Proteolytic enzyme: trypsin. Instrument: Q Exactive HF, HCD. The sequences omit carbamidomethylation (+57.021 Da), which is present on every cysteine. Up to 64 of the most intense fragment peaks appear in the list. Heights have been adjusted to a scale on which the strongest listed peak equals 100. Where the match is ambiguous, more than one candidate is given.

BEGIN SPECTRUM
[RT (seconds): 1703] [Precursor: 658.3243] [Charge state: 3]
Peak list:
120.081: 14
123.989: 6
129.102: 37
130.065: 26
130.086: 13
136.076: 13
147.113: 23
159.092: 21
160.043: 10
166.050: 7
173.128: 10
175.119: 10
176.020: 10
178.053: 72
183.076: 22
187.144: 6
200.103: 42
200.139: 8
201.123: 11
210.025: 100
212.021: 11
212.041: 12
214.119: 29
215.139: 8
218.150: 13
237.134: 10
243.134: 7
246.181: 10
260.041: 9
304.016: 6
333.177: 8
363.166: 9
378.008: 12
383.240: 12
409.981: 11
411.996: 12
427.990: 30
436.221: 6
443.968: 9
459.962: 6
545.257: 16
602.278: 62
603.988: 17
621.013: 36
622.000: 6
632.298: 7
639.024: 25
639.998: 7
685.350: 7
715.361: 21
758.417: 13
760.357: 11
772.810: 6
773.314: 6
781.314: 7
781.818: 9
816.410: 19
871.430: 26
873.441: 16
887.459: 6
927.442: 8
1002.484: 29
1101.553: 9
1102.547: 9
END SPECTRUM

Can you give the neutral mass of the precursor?
The m/z less the proton mass (1.00728), all multiplied by 3, is 1971.951 Da.

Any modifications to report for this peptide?
No, there is none to report.

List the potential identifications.
- AKEEINWSAQTIGPDDAK: 99%

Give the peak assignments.
129.10  y1-H2O
130.09  y1-NH3
147.11  y1
159.09  imm W
200.14  b2
201.12  y2-NH3
218.15  y2
333.18  y3
436.22  b7++
545.26  y5
602.28  y6
685.35  b6
715.36  y7
816.41  y8
871.43  b7
927.44  y9-NH3

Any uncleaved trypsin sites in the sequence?
Missed sites: 1, after K2.